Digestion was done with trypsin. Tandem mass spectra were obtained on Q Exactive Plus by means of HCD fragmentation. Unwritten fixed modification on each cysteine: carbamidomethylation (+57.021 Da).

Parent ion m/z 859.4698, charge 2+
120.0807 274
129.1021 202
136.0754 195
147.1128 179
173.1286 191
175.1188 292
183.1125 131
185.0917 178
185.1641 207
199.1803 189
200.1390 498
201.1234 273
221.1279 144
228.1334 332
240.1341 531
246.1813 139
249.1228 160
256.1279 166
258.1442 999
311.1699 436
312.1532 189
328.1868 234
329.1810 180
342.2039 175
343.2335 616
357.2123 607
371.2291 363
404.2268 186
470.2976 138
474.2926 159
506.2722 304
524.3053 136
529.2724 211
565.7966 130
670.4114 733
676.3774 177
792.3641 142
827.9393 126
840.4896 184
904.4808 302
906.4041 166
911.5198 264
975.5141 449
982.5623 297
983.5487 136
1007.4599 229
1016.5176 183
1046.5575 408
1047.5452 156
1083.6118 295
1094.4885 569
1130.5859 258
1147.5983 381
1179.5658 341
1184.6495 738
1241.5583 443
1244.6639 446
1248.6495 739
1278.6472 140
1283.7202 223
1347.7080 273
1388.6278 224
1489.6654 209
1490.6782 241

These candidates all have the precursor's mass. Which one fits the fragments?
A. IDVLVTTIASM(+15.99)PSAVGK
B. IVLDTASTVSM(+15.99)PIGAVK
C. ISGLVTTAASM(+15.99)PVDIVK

Best fit: C

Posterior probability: 99%
Assignments: 147.1128: y1 +K | 246.1813: y2 +V | 474.2926: y4 +DI | 670.4114: y6 +PV | 904.4808: y8 +SM(+15.99) | 975.5141: y9 +A | 1046.5575: y10 +A | 1147.5983: y11 +T | 1248.6495: y12 +T | 1347.7080: y13 +V | 201.1234: b2 +IS | 258.1442: b3 +G | 371.2291: b4 +L | 470.2976: b5 +V | 1244.6639: b13 | 129.1021: y1-H2O | 911.5198: y9-CH4SO | 982.5623: y10-CH4SO | 1083.6118: y11-CH4SO | 1130.5859: y11-NH3 | 565.7966: y11-NH3^2+ | 1184.6495: y12-CH4SO | 1283.7202: y13-CH4SO | 183.1125: b2-H2O | 240.1341: b3-H2O | 173.1286: a2 | 343.2335: a4 | 312.1532: int PVD | 328.1868: int VDI | 357.2123: int SGLV | 524.3053: int PVDIV